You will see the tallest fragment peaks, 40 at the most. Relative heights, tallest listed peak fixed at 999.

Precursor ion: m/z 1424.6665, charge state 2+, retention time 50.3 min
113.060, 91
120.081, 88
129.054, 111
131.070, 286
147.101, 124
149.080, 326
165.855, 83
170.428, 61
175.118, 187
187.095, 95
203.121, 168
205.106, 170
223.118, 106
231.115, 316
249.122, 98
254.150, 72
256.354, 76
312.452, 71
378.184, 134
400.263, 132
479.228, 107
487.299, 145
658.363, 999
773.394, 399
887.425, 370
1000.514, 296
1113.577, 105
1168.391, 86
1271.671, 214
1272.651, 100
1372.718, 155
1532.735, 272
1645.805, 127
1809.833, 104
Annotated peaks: y1 175.118 | y3 400.263 | y4 487.299 | y6 658.363 | y7 773.394 | y8 887.425 | y9 1000.514 | y12 1271.671 | y13 1372.718 | y14 1532.735 | y15 1645.805 | b2 231.115 | b3 378.184 | b4 479.228 | a2 203.121 | int FT 249.122 | immonium F 120.081
Suggested sequence: MVFTSSADGGSYIC[Carbamidomethyl]TGTLLNN[Deamidated]GNSPKR 98%
Molecular formula: C119H190N34O43S2; Theoretical neutral mass: 2847.3167 Da; Bonds covered: 14 of 26; Measured neutral mass: 2847.318 Da; Residues whose order the peaks leave open: M1-V2, S5-Y12, G16-L18, G22-N23, P25-K26

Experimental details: Digestion: trypsin. Spectra were acquired by HCD fragmentation; the instrument was Q Exactive.